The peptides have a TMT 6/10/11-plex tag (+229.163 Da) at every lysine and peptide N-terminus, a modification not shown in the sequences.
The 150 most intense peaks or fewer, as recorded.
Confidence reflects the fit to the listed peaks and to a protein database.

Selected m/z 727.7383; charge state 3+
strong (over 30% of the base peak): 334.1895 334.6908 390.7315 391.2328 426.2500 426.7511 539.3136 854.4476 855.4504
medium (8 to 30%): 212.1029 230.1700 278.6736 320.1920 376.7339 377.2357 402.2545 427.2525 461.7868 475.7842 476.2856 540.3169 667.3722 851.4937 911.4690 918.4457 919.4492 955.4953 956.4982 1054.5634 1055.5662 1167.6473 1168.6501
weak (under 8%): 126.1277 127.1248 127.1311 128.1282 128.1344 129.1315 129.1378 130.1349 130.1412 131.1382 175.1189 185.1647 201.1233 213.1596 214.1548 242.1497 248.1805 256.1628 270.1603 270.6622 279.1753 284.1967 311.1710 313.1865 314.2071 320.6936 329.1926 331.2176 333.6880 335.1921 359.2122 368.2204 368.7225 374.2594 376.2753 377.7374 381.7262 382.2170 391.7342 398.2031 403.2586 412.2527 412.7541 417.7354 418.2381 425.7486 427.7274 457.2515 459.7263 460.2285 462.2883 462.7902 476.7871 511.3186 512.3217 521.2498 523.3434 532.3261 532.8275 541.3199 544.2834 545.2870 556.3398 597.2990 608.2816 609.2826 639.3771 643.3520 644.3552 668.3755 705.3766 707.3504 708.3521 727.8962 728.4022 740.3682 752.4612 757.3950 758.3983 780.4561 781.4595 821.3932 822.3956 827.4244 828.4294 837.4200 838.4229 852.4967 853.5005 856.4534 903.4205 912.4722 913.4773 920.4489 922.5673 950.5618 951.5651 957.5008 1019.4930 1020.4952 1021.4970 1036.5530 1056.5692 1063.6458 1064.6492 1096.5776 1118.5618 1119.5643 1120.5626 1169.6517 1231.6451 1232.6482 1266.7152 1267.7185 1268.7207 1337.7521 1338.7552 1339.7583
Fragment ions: 334.1895 = b4^2, 426.2500 = b6^2, 390.7315 = b5^2, 426.7511 = b6^2 M+1, 854.4476 = y8-CH4SO, 539.3136 = b3, 334.6908 = b4^2 M+1, 391.2328 = b5^2 M+1, 855.4504 = y8-CH4SO M+1, 475.7842 = b7^2, 955.4953 = y9-CH4SO, 1054.5634 = y10-CH4SO, 1055.5662 = y10-CH4SO M+1, 476.2856 = b7^2 M+1, 956.4982 = y9-CH4SO M+1, 667.3722 = b4, 402.2545 = b2, 851.4937 = b6, 918.4457 = y8, 540.3169 = b3 M+1, 427.2525 = b6^2 M+2, 230.1700 = intact tag, 1168.6501 = y11-CH4SO M+1, 1167.6473 = y11-CH4SO, 919.4492 = y8 M+1, 212.1029 = internal-PN, 852.4967 = b6 M+1, 950.5618 = b7, 780.4561 = b5, 544.2834 = y5-CH4SO, 175.1189 = y1, 127.1311 = reporter ion, 391.7342 = b5^2 M+2, 128.1344 = reporter ion, 1019.4930 = y9, 270.1603 = b3^2, 951.5651 = b7 M+1, 511.3186 = a3, 757.3950 = y7-CH4SO, 856.4534 = y8-CH4SO M+2, 335.1921 = b4^2 M+2, 129.1378 = reporter ion, 668.3755 = b4 M+1, 130.1349 = reporter ion, 1267.7185 = y12-CH4SO M+1, 130.1412 = reporter ion, 128.1282 = reporter ion, 129.1315 = reporter ion, 131.1382 = reporter ion, 127.1248 = reporter ion, 608.2816 = y5, 1020.4952 = y9 M+1, 781.4595 = b5 M+1, 1056.5692 = y10-CH4SO M+2, 643.3520 = y6-CH4SO, 126.1277 = reporter ion, 412.2527 = internal-QLAV, 1063.6458 = b8, 957.5008 = y9-CH4SO M+2, 311.1710 = internal-PNV, 1266.7152 = y12-CH4SO, 331.2176 = b1, 1118.5618 = y10, 476.7871 = b7^2 M+2, 1119.5643 = y10 M+1, 1169.6517 = y11-CH4SO M+2, 1338.7552 = y13-CH4SO M+1, 417.7354 = b6-NH3^2, 821.3932 = y7, 1064.6492 = b8 M+1, 639.3771 = a4, 185.1647 = internal-VL-CO, 920.4489 = y8 M+2, 758.3983 = y7-CH4SO M+1, 213.1596 = internal-VL, 707.3504 = y6, 532.3261 = b8^2, 242.1497 = internal-QL, 532.8275 = b8^2 M+1, 459.7263 = y8^2, 1337.7521 = y13-CH4SO, 313.1865 = internal-QLA, 201.1233 = internal-VT, 1232.6482 = y11 M+1, 403.2586 = b2 M+1, 418.2381 = b6-NH3^2 M+1, 822.3956 = y7 M+1, 512.3217 = a3 M+1, 381.7262 = b5-H2O^2, 609.2826 = y5 M+1, 1268.7207 = y12-CH4SO M+2, 545.2870 = y5-CH4SO M+1, 382.2170 = b5-NH3^2, 1231.6451 = y11, 644.3552 = y6-CH4SO M+1, 374.2594 = a2, 457.2515 = y4-CH4SO, 270.6622 = b3^2 M+1, 329.1926 = y3-CH4SO, 922.5673 = a7, 541.3199 = b3 M+2, 460.2285 = y8^2 M+1, 752.4612 = a5, 1339.7583 = y13-CH4SO M+2, 853.5005 = b6 M+2, 1021.4970 = y9 M+2, 427.7274 = y8-CH4SO^2, 597.2990 = internal-PNVSQA, 284.1967 = internal-LAV, 314.2071 = internal-LVT, 214.1548 = internal-QL-CO, 1120.5626 = y10 M+2, 708.3521 = y6 M+1, 398.2031 = internal-PNVS, 521.2498 = y4
Putative peptide: TAHQLAVLVTPNVSQAM[Oxidation]R
Confidence: 99%
Runners-up: none
PTMs: oxidation on M17 | Chemical formula: C91[13C]4H162N27[15N]O28S | Calculated monoisotopic mass: 2180.1939 Da | Precursor mass error: -0.4 ppm | Intensity explained: 88% | Backbone bonds with an ion: 15 of 17 | Order not fixed by the main ion series: Q15-M17

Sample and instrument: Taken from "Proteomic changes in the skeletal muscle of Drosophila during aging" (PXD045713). The sample was sourced from Drosophila melanogaster. Recorded for this sample: run type: fraction series; strain: w1118; material: thorax (skeletal muscle), male; mixed conditions: age 1 week and 8 weeks; fraction: 7. Protein digestion was performed with trypsin. For these measurements the instrument was Orbitrap Fusion and fragmentation was done by HCD.